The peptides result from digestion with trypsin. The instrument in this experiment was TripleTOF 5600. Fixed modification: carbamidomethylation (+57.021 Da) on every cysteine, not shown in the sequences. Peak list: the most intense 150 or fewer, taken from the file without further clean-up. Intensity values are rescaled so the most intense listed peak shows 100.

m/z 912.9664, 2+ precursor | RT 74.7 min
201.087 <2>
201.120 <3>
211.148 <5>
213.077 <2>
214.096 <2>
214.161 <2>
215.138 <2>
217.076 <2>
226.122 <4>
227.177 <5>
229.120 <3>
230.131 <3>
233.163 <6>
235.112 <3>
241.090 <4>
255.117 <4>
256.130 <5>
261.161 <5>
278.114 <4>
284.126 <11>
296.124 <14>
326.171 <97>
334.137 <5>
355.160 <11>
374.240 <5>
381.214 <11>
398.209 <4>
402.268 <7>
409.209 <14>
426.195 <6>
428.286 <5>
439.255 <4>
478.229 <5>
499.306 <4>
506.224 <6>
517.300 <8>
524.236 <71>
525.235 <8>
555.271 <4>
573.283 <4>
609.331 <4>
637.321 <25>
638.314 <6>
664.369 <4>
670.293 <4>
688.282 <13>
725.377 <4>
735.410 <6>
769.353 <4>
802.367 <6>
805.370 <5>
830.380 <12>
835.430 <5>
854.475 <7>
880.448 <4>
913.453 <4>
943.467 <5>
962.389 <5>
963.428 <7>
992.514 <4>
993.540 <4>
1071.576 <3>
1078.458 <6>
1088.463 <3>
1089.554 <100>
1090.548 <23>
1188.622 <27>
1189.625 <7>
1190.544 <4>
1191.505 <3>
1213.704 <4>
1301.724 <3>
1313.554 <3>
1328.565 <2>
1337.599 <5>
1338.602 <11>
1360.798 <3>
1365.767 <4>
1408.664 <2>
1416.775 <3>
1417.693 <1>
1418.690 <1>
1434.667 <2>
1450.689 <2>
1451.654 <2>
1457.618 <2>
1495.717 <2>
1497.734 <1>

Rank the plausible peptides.
(pyro)-QSPIDIVPGEAAFDAALK
ID confidence: near certain

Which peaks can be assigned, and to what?
402.268 y4, 517.300 y5, 664.369 y6, 735.410 y7, 992.514 y10, 1089.554 y11, 1188.622 y12, 1301.724 y13, 296.124 b3, 409.209 b4, 524.236 b5, 637.321 b6, 278.114 b3-H2O, 506.224 b5-H2O, 381.214 a4, 201.087 internal-EA, 229.120 internal-ID, 284.126 internal-PGE, 326.171 internal-PID, 355.160 internal-PGEA, 439.255 internal-PIDI, 525.235 b5 M+1, 1090.548 y11 M+1, 1189.625 y12 M+1

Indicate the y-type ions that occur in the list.
y4, y5, y6, y7, y10, y11, y12 and y13.

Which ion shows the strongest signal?
The annotation at m/z 1089.554 is y11, which stands for the last 11 residues (PGEAAFDAALK), charge 1+.